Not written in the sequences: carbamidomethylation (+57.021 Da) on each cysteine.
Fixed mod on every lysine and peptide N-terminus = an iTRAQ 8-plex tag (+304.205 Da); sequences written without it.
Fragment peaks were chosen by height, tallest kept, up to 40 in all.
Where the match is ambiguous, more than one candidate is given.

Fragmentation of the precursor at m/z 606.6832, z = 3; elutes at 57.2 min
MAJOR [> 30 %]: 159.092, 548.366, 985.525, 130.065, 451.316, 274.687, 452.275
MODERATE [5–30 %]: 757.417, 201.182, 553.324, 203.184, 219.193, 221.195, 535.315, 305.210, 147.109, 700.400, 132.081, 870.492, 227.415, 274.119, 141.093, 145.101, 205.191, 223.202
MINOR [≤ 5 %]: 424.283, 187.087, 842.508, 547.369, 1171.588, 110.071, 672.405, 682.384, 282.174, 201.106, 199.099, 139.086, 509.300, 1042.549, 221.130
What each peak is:
  451.316 y1
  548.366 y2
  274.687 y2²⁺
  452.275 b1
  553.324 b2
  700.400 b3
  757.417 b4
  870.492 b5
  985.525 b6
  1171.588 b7
  535.315 b2-H2O
  682.384 b3-H2O
  424.283 a1
  672.405 a3
  159.092 immonium W
  305.210 tag ion
Rank 1: FTFGLDWVPK (prob. 99%)
Modifications: only the fixed ones; Precursor error: -3.3 ppm; Bond coverage: 9 of 9; Observed mass: 1817.028 Da

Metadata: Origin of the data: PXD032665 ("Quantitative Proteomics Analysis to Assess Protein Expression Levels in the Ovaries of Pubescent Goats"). The sample material stems from Capra hircus. Recorded for this sample: strain: Anhui white goat; material: ovary; itraq mix: prepubertal and pubertal ovaries. The proteins underwent trypsin digestion. Mass spectrometer used: Q Exactive HF.